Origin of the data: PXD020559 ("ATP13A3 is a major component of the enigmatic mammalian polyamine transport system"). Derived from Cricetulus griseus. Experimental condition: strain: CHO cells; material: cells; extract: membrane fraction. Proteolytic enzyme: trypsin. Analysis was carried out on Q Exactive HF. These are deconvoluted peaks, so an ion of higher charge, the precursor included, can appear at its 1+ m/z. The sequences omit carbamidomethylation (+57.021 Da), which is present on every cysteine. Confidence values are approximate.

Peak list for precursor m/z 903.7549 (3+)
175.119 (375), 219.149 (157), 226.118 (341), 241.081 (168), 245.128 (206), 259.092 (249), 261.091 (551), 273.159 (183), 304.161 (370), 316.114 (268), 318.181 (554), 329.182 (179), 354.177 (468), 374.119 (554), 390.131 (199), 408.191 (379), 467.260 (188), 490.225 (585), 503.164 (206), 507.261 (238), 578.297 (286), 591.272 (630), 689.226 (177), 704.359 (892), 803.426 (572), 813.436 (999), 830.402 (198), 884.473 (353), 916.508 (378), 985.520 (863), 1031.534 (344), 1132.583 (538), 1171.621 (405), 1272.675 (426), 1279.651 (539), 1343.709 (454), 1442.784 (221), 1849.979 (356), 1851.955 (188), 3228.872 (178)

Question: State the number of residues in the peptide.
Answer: Residue count: 23.

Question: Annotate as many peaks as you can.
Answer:
175.119 → y1
226.118 → int(QP)
241.081 → int(EE-H2O)
259.092 → int(EE)
261.091 → int(ME)
304.161 → y2
316.114 → int(EEG)
354.177 → int(QPQ)
374.119 → b3
390.131 → int(MEE)
467.260 → int(PQQL)
490.225 → y4
503.164 → b4
507.261 → y9-H2O++
591.272 → y5
689.226 → b6
704.359 → y6
803.426 → y7
916.508 → y8
1031.534 → y9
1132.583 → y10
1279.651 → y11

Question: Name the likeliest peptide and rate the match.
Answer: (pyro)-QMMEEGFQPQQLFTDLVLTGEER
Match probability: 99%
Alternatives: none

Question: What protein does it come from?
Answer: DNA-directed RNA polymerase (I79_009193, G3HF40), residues 290 to 312 (other genes whose proteins hold it: 2).

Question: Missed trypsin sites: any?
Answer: No.

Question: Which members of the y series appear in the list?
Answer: y1, y2, y4, y5, y6, y7, y8, y9, y10 and y11.

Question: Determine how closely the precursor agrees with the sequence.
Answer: The calculated m/z comes out at 903.7560, for an error of -1.2 ppm.